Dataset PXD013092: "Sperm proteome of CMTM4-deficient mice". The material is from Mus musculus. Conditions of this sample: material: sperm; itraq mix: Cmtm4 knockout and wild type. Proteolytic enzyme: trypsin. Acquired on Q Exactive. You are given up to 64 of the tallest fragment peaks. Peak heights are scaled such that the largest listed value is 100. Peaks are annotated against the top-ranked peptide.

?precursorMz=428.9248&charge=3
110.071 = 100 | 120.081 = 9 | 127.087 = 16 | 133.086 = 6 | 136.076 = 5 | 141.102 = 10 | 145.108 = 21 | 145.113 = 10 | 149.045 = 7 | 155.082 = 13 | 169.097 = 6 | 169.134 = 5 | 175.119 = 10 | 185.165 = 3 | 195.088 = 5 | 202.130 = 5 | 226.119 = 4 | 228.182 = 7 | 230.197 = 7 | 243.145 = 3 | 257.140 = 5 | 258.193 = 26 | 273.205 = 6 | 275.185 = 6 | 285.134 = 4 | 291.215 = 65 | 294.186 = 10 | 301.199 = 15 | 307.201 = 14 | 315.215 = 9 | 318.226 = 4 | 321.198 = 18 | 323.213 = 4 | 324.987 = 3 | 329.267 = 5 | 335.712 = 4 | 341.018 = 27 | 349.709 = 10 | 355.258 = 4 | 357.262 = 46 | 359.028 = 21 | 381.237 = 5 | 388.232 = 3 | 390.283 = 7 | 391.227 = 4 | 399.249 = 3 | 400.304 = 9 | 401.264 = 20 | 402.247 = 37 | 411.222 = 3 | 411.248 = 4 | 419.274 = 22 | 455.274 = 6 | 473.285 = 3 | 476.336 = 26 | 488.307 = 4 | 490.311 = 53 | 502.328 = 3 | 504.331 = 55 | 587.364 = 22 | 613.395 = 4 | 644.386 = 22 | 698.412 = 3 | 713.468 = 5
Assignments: 291.215 = y1, 419.274 = y2, 490.311 = y3, 587.364 = y4, 294.186 = y4++, 644.386 = y5, 391.227 = y6++, 258.193 = b1, 357.262 = b2, 504.331 = b3, 321.198 = b4++, 698.412 = b5, 349.709 = b5++, 273.205 = y1-H2O, 401.264 = y2-H2O, 402.247 = y2-NH3, 473.285 = y3-NH3, 230.197 = a1, 329.267 = a2, 476.336 = a3, 127.087 = internal GP-CO, 141.102 = internal PA-CO, 155.082 = internal GP, 169.097 = internal PA, 195.088 = internal HG, 226.119 = internal GPA, 257.140 = internal FH-CO, 285.134 = internal FH, 110.071 = imm. H, 120.081 = imm. F, 145.108 = cleaved tag
Best candidate: (+144.10)-LVFHGPAQK(+144.10)
Estimated probability: 0.99
Chemical formula: C55[13C]6H97N15[15N]2O13; Calculated mass: 1283.7594 Da; Cleavages seen: 8 of 8; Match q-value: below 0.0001